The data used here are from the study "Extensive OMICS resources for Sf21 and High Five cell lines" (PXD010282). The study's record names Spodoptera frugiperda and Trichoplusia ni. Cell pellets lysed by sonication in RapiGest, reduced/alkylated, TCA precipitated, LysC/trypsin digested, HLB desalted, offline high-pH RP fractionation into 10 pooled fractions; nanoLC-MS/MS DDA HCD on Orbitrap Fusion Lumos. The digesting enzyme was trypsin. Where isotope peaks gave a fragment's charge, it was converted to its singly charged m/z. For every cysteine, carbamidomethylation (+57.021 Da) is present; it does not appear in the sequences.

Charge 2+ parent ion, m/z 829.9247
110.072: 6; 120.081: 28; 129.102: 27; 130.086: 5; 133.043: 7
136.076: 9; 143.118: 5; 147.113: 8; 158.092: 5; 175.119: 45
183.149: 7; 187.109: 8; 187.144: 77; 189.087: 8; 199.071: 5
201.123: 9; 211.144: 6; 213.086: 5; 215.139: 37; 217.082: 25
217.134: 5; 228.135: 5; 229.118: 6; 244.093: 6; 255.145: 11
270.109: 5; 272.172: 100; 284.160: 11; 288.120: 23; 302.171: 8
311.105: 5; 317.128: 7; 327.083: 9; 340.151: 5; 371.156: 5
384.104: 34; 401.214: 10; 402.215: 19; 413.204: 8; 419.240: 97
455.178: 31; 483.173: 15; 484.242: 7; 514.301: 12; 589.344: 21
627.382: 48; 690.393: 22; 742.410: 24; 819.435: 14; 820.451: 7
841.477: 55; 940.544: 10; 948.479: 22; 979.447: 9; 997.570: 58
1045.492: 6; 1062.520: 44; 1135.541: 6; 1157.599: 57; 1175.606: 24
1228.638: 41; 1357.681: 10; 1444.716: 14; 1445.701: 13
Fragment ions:
175.119	y1
272.172	y2
401.214	y3
514.301	y4
627.382	y5
742.410	y6
841.477	y7
940.544	y8
997.570	y9
1157.599	y10
1228.638	y11
1357.681	y12
1444.716	y13
215.139	b2
302.171	b3
158.092	y1-NH3
255.145	y2-NH3
284.160	b3-H2O
413.204	b4-H2O
484.242	b5-H2O
187.144	a2
189.087	SE-CO internal
199.071	SE-H2O internal
201.123	LS internal
217.082	SE internal
229.118	DI internal
270.109	SEA-H2O internal
288.120	SEA internal
317.128	CGV internal
133.043	imm. C(cam)
Best hit: TLSEACGVVDILEPR
Estimated confidence: 99%
Modified residues: only the fixed ones; Monoisotopic mass: 1657.8345 Da; Precursor error: +0.2 ppm; Precursor neutral mass: 1657.835 Da